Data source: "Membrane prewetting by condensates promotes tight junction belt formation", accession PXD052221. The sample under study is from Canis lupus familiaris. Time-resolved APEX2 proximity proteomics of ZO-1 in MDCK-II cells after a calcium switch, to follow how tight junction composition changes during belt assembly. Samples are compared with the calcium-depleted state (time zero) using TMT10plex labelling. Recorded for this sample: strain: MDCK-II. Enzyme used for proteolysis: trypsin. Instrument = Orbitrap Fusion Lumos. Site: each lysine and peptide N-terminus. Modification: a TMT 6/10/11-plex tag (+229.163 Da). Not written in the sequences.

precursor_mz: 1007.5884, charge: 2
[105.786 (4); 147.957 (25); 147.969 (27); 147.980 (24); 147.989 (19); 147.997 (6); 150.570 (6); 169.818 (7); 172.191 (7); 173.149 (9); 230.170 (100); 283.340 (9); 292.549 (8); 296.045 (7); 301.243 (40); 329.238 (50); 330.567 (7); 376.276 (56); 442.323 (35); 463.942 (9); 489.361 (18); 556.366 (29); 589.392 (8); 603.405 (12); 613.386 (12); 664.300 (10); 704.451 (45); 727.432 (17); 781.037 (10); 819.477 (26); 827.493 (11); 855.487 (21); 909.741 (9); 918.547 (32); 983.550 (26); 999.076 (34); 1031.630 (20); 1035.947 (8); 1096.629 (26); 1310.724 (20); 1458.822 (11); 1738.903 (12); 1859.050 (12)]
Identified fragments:
tag ion 230.170
a1 301.243
b1 329.238
y1 376.276
b2 442.323
y2 489.361
b3 556.366
y3 603.405
b4 613.386
y4 704.451
b5 727.432
y5 819.477
a6 827.493
b6 855.487
y6 918.547
b7 983.550
precursor-NH3++ 999.076
y7 1031.630
b8 1096.629
b10 1310.724
y11 1458.822
Candidates, best first:
1. VLNGNQQIVDTNLK | 99%
Modifications: only the fixed ones; Theoretical neutral mass: 2013.1624 Da; Precursor mass error: -0.1 ppm; From protein: Nuclear FMR1 interacting protein 2 (NUFIP2, A0A8C0Z5C0); Observed mass: 2013.162 Da; Residues the ladder does not order: none